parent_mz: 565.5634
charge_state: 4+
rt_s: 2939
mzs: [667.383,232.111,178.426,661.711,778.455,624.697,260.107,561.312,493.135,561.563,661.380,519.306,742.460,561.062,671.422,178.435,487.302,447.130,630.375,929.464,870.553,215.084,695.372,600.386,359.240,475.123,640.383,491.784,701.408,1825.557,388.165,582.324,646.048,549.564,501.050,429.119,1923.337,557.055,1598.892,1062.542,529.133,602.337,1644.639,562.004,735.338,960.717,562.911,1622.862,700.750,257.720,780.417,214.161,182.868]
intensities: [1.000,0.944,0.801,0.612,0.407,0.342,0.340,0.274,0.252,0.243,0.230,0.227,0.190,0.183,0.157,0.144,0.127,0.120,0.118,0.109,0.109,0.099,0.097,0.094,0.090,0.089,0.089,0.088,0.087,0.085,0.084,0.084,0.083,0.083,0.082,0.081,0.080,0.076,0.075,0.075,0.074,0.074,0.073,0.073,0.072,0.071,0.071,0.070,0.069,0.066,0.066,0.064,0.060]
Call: C[+57.0215]VQSTKPSLM[+15.9949]IQKAAIQALR - secure, 99%
Modified residues: carbamidomethylation on C1 and oxidation on M10
Formula: C96H171N29O29S2
Precursor error: +0.3 ppm
Share of listed intensity explained: 53%
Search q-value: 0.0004
Protein match: Apolipoprotein B-100 (APOB, P04114)
Protein positions: 513-532
Species: Homo sapiens
Measured neutral mass: 2258.224 Da
Residues the ladder does not order: C1-V2, S4-T5, P7-Q12, A18-R20
Peak assignments:
232.111 → a2
260.107 → b2
359.240 → y3
388.165 → b3
487.302 → y4
519.306 → y14^3
549.564 → precursor-CH4SO^4
561.062 → precursor-H2O^4
561.312 → precursor-NH3^4
561.563 → precursor-NH3^4 13C
562.004 → y15^3
600.386 → y5
624.697 → y17^3
667.383 → y18^3
671.422 → y6
742.460 → y7
778.455 → y14^2
870.553 → y8

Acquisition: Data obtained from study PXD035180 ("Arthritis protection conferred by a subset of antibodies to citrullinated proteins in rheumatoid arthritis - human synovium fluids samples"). Sampled organism(s): Homo sapiens. Immunoprecipitated proteins in 2 M urea, reduced with DTT, alkylated with iodoacetamide, digested with LysC then trypsin, C18 desalted. Label-free nanoLC 80 min gradient on Orbitrap Fusion Lumos. For digestion, trypsin was used. MS instrument: Orbitrap Fusion Lumos | fragmentation: HCD.